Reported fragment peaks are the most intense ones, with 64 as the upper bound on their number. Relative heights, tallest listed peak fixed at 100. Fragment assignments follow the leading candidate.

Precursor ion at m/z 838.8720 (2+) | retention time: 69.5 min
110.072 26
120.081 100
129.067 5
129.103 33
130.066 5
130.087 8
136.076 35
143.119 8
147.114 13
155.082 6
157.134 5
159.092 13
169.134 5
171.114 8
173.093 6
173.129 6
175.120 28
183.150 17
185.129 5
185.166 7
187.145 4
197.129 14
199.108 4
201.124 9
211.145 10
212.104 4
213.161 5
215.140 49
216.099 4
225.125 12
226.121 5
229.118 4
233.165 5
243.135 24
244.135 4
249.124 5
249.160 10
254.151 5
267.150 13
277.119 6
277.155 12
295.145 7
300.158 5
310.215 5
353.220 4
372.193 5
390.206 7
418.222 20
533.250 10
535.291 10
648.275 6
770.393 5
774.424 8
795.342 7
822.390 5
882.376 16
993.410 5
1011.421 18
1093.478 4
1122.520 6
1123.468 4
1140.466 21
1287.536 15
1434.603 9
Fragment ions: 120.081 = immonium F, 159.092 = immonium W, 175.120 = y1, 215.140 = a2, 225.125 = b2-H2O, 243.135 = b2, 249.124 = internal FE-CO, 267.150 = internal FF-CO, 277.119 = internal FE, 295.145 = internal FF, 372.193 = b3-H2O, 390.206 = b3, 418.222 = y3, 533.250 = y4, 648.275 = y5, 993.410 = y8-H2O, 1011.421 = y8, 1140.466 = y9, 1287.536 = y10, 1434.603 = y11
Best candidate: EIFFEESFDDGWR
Certainty: strong
Other contenders: none found
Mods: none
Formula: C78H101N17O25
Calculated monoisotopic mass: 1675.7155 Da

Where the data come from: Proteolysis was carried out with trypsin. Tandem mass spectra were obtained by HCD.